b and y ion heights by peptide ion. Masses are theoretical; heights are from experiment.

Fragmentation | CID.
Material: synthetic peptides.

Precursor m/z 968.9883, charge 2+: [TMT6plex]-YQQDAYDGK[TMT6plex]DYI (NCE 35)
393.234	4	b1
521.292	5	b2
649.351	4	b3
764.378	50	b4
767.450	2	y4
772.875	3	y11(2+)
821.909	100	b10(2+)
824.472	56	y5
835.415	6	b5
903.441	16	b11(2+)
939.498	5	y6
998.478	4	b6
1102.562	4	y7
1113.505	53	b7
1170.526	1	b8
1173.599	27	y8
1288.626	5	y9
1416.684	2	y10
1527.784	3	b9
1544.743	2	y11

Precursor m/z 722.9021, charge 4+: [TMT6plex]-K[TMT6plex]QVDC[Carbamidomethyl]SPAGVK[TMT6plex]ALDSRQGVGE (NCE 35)
294.218	3	b1(2+)
358.247	10	b2(2+)
407.781	8	b3(2+)
465.295	100	b4(2+)
489.230	1	y5
545.310	11	b5(2+)
571.655	1	y15(3+)
587.428	5	b1
588.826	24	b6(2+)
600.665	7	y16(3+)
620.032	27	b11(3+)
637.352	3	b7(2+)
643.711	23	b12(3+)
645.331	3	y6
654.009	1	y17(3+)
672.871	15	b8(2+)
681.406	20	b13(3+)
692.351	2	y18(3+)
694.888	4	y11(2+)
701.382	16	b9(2+)
715.487	3	b2
732.363	91	y7
744.423	2	y12(2+)
748.759	4	b15(3+)
750.916	5	b10(2+)
772.933	10	y13(2+)
800.793	6	b16(3+)
808.452	3	y14(2+)
814.555	6	b3
843.479	3	b17(3+)
847.390	7	y8
856.978	39	y15(2+)
862.486	3	b18(3+)
895.509	1	b19(3+)
900.494	11	y16(2+)
914.516	3	b20(3+)
929.582	8	b4
960.474	4	y9
965.063	4	b12(2+)
980.510	45	y17(2+)
1021.605	1	b13(2+)
1031.512	7	y10
1038.023	12	y18(2+)
1079.119	2	b14(2+)
1087.557	4	y19(2+)
1089.613	2	b5
1151.587	3	y20(2+)
1176.645	4	b6
1344.735	2	b8
1388.770	1	y11

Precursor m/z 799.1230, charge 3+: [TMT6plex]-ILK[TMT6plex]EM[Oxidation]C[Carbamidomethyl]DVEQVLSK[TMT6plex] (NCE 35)
343.254	7	b1
376.276	28	y1
407.302	6	b3(2+)
456.338	5	b2
463.308	57	y2
471.823	16	b4(2+)
545.341	2	b5(2+)
576.392	100	y3
625.356	4	b6(2+)
653.847	2	y9(2+)
675.460	46	y4
682.870	77	b7(2+)
727.365	1	y10(2+)
732.404	37	b8(2+)
803.519	11	y5
813.596	4	b3
860.954	98	b10(2+)
910.489	89	b11(2+)
932.561	35	y6
942.639	4	b4
967.031	38	b12(2+)
970.515	7	y12(2+)
1010.547	12	b13(2+)
1027.057	22	y13(2+)
1031.630	52	y7
1089.674	26	b5
1146.657	5	y8
1306.687	2	y9
1364.732	1	b7
1453.723	1	y10
1463.800	1	b8
1592.843	1	b9

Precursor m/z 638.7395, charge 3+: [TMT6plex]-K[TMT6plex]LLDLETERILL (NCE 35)
294.218	6	b1(2+)
350.760	10	b2(2+)
407.302	9	b3(2+)
464.815	100	b4(2+)
514.371	6	y4
521.357	8	b5(2+)
551.311	2	y9(2+)
585.879	22	b6(2+)
587.428	1	b1
643.414	1	y5
700.512	7	b2
744.461	8	y6
778.974	2	b9(2+)
813.596	3	b3
835.516	3	b10(2+)
873.504	6	y7
892.058	3	b11(2+)
928.623	1	b4
986.588	28	y8
1101.615	6	y9
1214.699	2	y10
1327.783	1	y11

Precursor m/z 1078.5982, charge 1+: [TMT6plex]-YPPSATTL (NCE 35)
393.234	6	b1
490.286	2	b2
589.319	3	y6
674.371	3	b4
686.372	100	y7
745.408	6	b5
846.456	7	b6
947.504	8	b7

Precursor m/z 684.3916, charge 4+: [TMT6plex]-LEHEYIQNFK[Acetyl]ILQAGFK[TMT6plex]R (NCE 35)
305.182	10	b3(2+)
340.226	1	y3(2+)
343.254	2	b1
368.737	3	y4(2+)
369.703	36	b4(2+)
387.915	2	y8(3+)
404.256	4	y5(2+)
444.617	2	y9(3+)
451.234	52	b5(2+)
468.285	9	y6(2+)
472.297	9	b2
493.640	22	y10(3+)
507.777	18	b6(2+)
524.827	27	y7(2+)
531.654	4	y11(3+)
532.377	3	y2
562.973	4	b11(3+)
571.806	31	b7(2+)
574.340	7	y12(3+)
581.369	43	y8(2+)
600.668	6	b12(3+)
609.356	24	b3
612.035	10	y13(3+)
628.827	23	b8(2+)
666.422	69	y9(2+)
667.033	20	b14(3+)
702.361	20	b9(2+)
709.404	4	y15(3+)
738.398	16	b4
739.956	49	y10(2+)
755.090	3	y16(3+)
787.414	12	b10(2+)
796.977	100	y11(2+)
798.104	32	y17(3+)
807.504	2	y5
843.956	6	b11(2+)
861.007	81	y12(2+)
900.498	7	b12(2+)
901.462	17	b5
917.549	34	y13(2+)
935.562	2	y6
964.528	1	b13(2+)
999.080	20	y14(2+)
1000.046	8	b14(2+)
1014.546	12	b6
1028.557	1	b15(2+)
1063.602	2	y15(2+)
1142.604	3	b7
1256.647	2	b8

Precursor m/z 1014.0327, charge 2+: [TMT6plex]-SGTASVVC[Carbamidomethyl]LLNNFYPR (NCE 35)
317.202	6	b1
374.224	11	b2
435.235	11	y3
475.271	29	b3
518.782	11	y8(2+)
546.308	34	b4
582.303	11	y4
633.341	71	b5
696.346	20	y5
697.866	6	y11(2+)
732.409	63	b6
810.389	46	y6
827.424	23	y14(2+)
831.477	66	b7
923.473	40	y7
991.508	57	b8
1036.557	26	y8
1104.592	34	b9
1196.588	74	y9
1217.676	34	b10
1295.656	100	y10
1331.719	17	b11
1394.725	31	y11
1445.762	11	b12
1481.757	43	y12
1552.794	29	y13
1592.830	11	b13
1653.842	9	y14
1710.863	17	y15
1755.894	20	b14
1852.947	6	b15

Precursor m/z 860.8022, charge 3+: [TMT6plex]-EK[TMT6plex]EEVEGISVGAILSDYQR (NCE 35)
359.213	4	b1
423.260	8	b3(2+)
466.241	44	y3
487.782	29	b4(2+)
537.316	22	b5(2+)
561.301	2	y10(2+)
581.268	17	y4
601.837	28	b6(2+)
604.817	2	y11(2+)
630.348	98	b7(2+)
661.359	2	y12(2+)
668.300	40	y5
686.890	100	b8(2+)
716.471	7	b2
730.406	58	b9(2+)
779.940	33	b10(2+)
781.384	56	y6
803.925	13	y15(2+)
808.451	96	b11(2+)
843.969	34	b12(2+)
845.513	18	b3
868.447	2	y16(2+)
894.468	33	y7
900.511	62	b13(2+)
932.968	4	y17(2+)
957.053	29	b14(2+)
965.505	25	y8
974.556	15	b4
1000.569	16	b15(2+)
1022.527	100	y9
1058.083	55	b16(2+)
1073.624	8	b5
1111.597	4	y18(2+)
1121.595	20	y10
1139.615	10	b17(2+)
1202.667	11	b6
1203.644	20	b18(2+)
1208.627	49	y11
1259.688	4	b7
1321.711	2	y12
1372.772	7	b8
1378.733	16	y13
1459.804	3	b9
1507.775	4	y14
1606.844	4	y15
1615.894	1	b11

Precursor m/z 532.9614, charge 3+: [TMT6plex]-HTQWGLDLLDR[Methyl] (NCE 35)
184.118	2	b1(2+)
189.135	8	y1
234.642	5	b2(2+)
298.671	23	b3(2+)
304.162	8	y2
367.229	12	b1
379.724	2	y6(2+)
391.711	28	b4(2+)
417.246	30	y3
420.222	100	b5(2+)
468.277	13	b2
476.764	26	b6(2+)
501.274	31	y8(2+)
565.304	1	y9(2+)
590.819	14	b8(2+)
596.335	50	b3
615.828	3	y10(2+)
645.357	61	y5
647.361	7	b9(2+)
704.875	9	b10(2+)
758.441	21	y6
782.415	5	b4
815.462	44	y7
839.436	8	b5
952.520	1	b6
1001.541	22	y8

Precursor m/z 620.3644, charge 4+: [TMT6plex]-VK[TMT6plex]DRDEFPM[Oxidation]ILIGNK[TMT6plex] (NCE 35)
330.716	3	y4(2+)
376.276	4	y1
387.258	2	y5(2+)
401.265	1	b3(2+)
490.319	10	y2
531.622	8	b9(3+)
536.829	1	b5(2+)
547.340	47	y3
559.978	5	y12(3+)
569.316	41	b10(3+)
598.320	10	y13(3+)
601.351	1	b6(2+)
607.011	100	b11(3+)
644.706	67	b12(3+)
660.424	22	y4
663.713	25	b13(3+)
674.885	2	b7(2+)
701.727	3	b14(3+)
773.508	3	y5
796.929	6	b9(2+)
839.463	2	y12(2+)
853.471	15	b10(2+)
910.013	22	b11(2+)
966.555	1	b12(2+)

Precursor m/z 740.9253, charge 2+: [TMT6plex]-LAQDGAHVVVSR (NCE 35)
262.151	3	y2
343.254	17	b1
361.219	4	y3
414.291	11	b2
460.288	9	y4
461.751	33	b7(2+)
511.285	22	b8(2+)
542.350	9	b3
559.356	7	y5
560.819	10	b9(2+)
569.802	2	y11(2+)
610.353	13	b10(2+)
653.869	4	b11(2+)
657.377	93	b4
696.415	15	y6
714.398	7	b5
767.452	4	y7
785.435	15	b6
824.474	100	y8
922.494	13	b7
939.501	17	y9
1021.563	9	b8
1067.559	13	y10
1120.631	8	b9
1138.596	35	y11
1219.700	4	b10
1306.732	5	b11